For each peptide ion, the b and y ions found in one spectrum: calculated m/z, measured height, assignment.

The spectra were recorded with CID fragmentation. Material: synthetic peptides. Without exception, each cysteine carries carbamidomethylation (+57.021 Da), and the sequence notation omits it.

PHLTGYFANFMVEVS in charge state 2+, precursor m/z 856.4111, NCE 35
334.161	20	y3
348.203	10	b3
408.706	1	b7++
433.229	14	y4
444.224	4	b8++
449.251	17	b4
501.246	5	b9++
506.272	10	b5
564.270	18	y5
574.780	24	b10++
640.300	137	b11++
669.336	95	b6
689.834	207	b12++
711.338	30	y6
754.356	966	b13++
803.890	999	b14++
807.885	10	y14++
816.404	73	b7
825.381	42	y7
887.441	72	b8
896.418	8	y8
1001.484	86	b9
1043.487	23	y9
1148.552	116	b10
1206.550	4	y10
1263.571	36	y11
1279.593	140	b11
1364.619	5	y12
1378.661	194	b12
1477.703	2	y13
1507.704	51	b13

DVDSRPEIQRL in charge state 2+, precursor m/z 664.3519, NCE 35
215.103	4	b2
287.135	1	b5++
288.203	4	y2
330.130	5	b3
335.661	1	b6++
378.224	13	y6++
400.183	5	b7++
416.262	20	y3
417.162	7	b4
456.275	10	y7++
456.725	10	b8++
499.791	999	y8++
520.754	2	b9++
529.346	77	y4
557.304	27	y9++
573.263	45	b5
598.805	32	b10++
606.838	272	y10++
658.388	1	y5
670.315	3	b6
755.441	185	y6
799.358	60	b7
912.442	20	b8
998.574	1	y8
1040.501	22	b9
1113.601	1	y9
1196.602	1	b10

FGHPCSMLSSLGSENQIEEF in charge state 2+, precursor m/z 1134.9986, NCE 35
342.156	57	b3
424.171	73	y3
439.209	14	b4
537.255	114	y4
599.240	63	b5
609.276	3	b11++
637.786	9	b12++
665.314	80	y5
681.302	50	b13++
686.271	67	b6
745.824	39	b14++
779.357	177	y6
802.845	80	b15++
817.312	294	b7
866.875	93	b16++
908.400	105	y7
923.417	328	b17++
930.396	908	b8
987.938	300	b18++
995.432	182	y8
1017.428	619	b9
1032.954	30	y18++
1104.460	303	b10
1165.537	263	y10
1217.544	999	b11
1252.569	261	y11
1274.566	405	b12
1339.601	382	y12
1361.598	209	b13
1452.685	129	y13
1490.640	344	b14
1583.726	34	y14
1604.683	183	b15
1670.758	24	y15
1732.742	181	b16
1830.788	56	y16
1845.826	185	b17
1927.841	48	y17
1974.868	4	b18

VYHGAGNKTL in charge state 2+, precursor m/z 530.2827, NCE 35
233.150	178	y2
263.139	40	b2
293.143	1	b6++
330.687	1	y7++
361.245	33	y3
399.217	999	y8++
400.198	350	b3
414.212	108	b8++
457.219	66	b4
464.735	865	b9++
475.287	17	y4
480.749	149	y9++
532.309	1	y5
585.278	25	b6
603.346	67	y6
660.367	398	y7
699.321	85	b7
797.426	161	y8
827.416	433	b8
928.464	10	b9
960.490	5	y9